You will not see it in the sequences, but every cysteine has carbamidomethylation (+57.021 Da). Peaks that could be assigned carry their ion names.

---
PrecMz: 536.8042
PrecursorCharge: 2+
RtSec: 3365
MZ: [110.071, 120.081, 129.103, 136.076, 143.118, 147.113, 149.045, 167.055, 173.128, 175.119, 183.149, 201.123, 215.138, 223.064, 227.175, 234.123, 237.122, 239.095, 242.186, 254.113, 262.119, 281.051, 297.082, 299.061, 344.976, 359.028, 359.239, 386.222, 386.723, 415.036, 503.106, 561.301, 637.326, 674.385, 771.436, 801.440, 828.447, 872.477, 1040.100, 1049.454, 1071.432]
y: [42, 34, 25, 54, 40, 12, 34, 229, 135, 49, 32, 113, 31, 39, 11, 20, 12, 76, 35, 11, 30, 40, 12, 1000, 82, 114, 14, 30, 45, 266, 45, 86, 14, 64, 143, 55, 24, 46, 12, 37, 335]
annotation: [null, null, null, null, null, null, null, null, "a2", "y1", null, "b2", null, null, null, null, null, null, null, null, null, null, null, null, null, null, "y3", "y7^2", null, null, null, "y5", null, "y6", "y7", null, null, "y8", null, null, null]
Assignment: SITPISDIAR 99%
PTMs: none | Formula: C46H81N13O16 | Calculated monoisotopic mass: 1071.5924 Da | Precursor error: +1.3 ppm | Intensity explained: 19% | From protein: Male fertility factor kl5 (kl-5, Q5LJN5) | Location: 2406-2415 | Species: Drosophila melanogaster | Precursor neutral mass: 1071.594 Da | Order not shown by the fragments: S1-I2, S6-D7, I8-A9

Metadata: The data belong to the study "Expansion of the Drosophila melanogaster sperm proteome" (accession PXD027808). Material from Drosophila melanogaster was analysed. Recorded for this sample: strain: w1118; material: sperm from seminal vesicles; time: 7 days old; medium: cornmeal medium. The peptides come from proteins digested with trypsin. Run on Q Exactive.